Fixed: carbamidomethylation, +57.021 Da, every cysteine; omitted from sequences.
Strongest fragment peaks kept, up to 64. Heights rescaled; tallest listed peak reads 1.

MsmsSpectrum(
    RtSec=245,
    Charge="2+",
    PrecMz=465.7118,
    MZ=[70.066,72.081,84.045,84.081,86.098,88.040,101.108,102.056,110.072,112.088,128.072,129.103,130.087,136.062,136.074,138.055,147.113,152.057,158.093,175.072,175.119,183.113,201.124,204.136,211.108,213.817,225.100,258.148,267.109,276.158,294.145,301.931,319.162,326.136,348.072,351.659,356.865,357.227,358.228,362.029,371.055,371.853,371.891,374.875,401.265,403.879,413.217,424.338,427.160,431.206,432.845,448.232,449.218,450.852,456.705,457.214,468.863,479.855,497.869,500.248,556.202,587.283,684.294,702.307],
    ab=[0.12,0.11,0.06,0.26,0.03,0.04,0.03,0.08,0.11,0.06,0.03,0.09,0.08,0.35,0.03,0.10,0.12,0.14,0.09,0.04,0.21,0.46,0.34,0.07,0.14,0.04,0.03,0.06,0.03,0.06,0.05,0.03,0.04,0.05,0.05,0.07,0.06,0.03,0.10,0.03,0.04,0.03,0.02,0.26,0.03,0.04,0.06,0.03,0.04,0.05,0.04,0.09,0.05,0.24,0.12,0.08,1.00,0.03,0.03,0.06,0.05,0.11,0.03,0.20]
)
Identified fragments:
mz,ion
147.113,y1 +K
276.158,y2 +E
413.217,y3 +H
500.248,y4 +S
587.283,y5 +S
294.145,y5(2+)
702.307,y6 +D
351.659,y6(2+)
129.103,y1-H2O
130.087,y1-NH3
258.148,y2-H2O
684.294,y6-H2O
211.108,b2-H2O
326.136,b3-H2O
102.056,a1
201.124,a2
456.705,precursor-H2O(2+)
427.160,internal DSSH
72.081,immonium V
84.045,immonium E-H2O
84.081,immonium K-NH3
88.040,immonium D
101.108,immonium K
110.072,immonium H
Rank 1: EVDSSHEK (prob. 99%)
Mods: none
Elemental formula: C37H59N11O17
Precursor error: +0.0 ppm
Share of listed intensity explained: 36%
Cleavages seen: 6 of 7
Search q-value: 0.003
Source protein: Biorientation of chromosomes in cell division protein 1-like 1 (BOD1L1, Q8NFC6)
Position in protein: 1047-1054
Species: Homo sapiens
Precursor neutral mass: 929.409 Da
Stretches of unproven order: E1-V2

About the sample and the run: The biological source of the sample is Homo sapiens. Sample details: time: 7 h; method: label-free. The proteins underwent trypsin digestion. Fragmentation technique: HCD.